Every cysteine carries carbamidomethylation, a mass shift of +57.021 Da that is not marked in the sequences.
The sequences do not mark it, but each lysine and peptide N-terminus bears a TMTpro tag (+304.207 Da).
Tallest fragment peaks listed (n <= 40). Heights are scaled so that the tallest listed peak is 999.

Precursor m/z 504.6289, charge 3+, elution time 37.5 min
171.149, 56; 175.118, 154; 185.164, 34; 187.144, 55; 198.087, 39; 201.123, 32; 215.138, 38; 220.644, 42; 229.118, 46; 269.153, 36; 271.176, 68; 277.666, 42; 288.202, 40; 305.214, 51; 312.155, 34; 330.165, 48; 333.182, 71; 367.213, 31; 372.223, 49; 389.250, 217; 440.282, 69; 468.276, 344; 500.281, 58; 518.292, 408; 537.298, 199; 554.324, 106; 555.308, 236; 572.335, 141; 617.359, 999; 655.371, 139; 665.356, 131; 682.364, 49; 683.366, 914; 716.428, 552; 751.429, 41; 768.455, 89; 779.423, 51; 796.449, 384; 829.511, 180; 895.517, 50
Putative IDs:
* YSQLVVETIR - secure, 99%
Mods: only the fixed ones
Calculated mass: 1510.8680 Da
Mass error: -2.1 ppm
Explained intensity: 89%
Source protein: Histone H1.10 (H1-10, Q92522)
Residues: 48-57
Precursor neutral mass: 1510.865 Da
Stretches of unproven order: none
Ions assigned:
171.149, 56 <?>; 175.118, 154 <y1>; 185.164, 34 <?>; 187.144, 55 <internal TI-CO>; 198.087, 39 <?>; 201.123, 32 <internal VE-CO>; 215.138, 38 <internal TI>; 220.644, 42 <?>; 229.118, 46 <internal VE>; 269.153, 36 <?>; 271.176, 68 <y2-NH3>; 277.666, 42 <?>; 288.202, 40 <y2>; 305.214, 51 <whole tag>; 312.155, 34 <internal VET-H2O>; 330.165, 48 <internal VET>; 333.182, 71 <?>; 367.213, 31 <?>; 372.223, 49 <y3-NH3>; 389.250, 217 <y3>; 440.282, 69 <a1>; 468.276, 344 <b1>; 500.281, 58 <y4-H2O>; 518.292, 408 <y4>; 537.298, 199 <b2-H2O>; 554.324, 106 <?>; 555.308, 236 <b2>; 572.335, 141 <?>; 617.359, 999 <y5>; 655.371, 139 <a3>; 665.356, 131 <b3-H2O>; 682.364, 49 <?>; 683.366, 914 <b3>; 716.428, 552 <y6>; 751.429, 41 <?>; 768.455, 89 <a4>; 779.423, 51 <b4-NH3>; 796.449, 384 <b4>; 829.511, 180 <y7>; 895.517, 50 <b5>

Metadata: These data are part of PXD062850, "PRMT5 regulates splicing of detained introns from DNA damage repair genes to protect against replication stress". Taxon: Homo sapiens. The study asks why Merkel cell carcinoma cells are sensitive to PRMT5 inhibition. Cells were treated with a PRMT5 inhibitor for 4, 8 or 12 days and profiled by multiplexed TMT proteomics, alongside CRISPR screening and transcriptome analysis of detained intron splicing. Urea lysis, reduction and alkylation, chloroform-methanol precipitation, LysC/trypsin digestion, TMT labelling, basic pH reversed-phase fractionation (96 concatenated to 24, 12 analysed), LC-MS/MS on Orbitrap Eclipse. Conditions of this sample: material: Merkel cell carcinoma cells. The digestion used trypsin. How were the spectra acquired? On Orbitrap Eclipse, using HCD.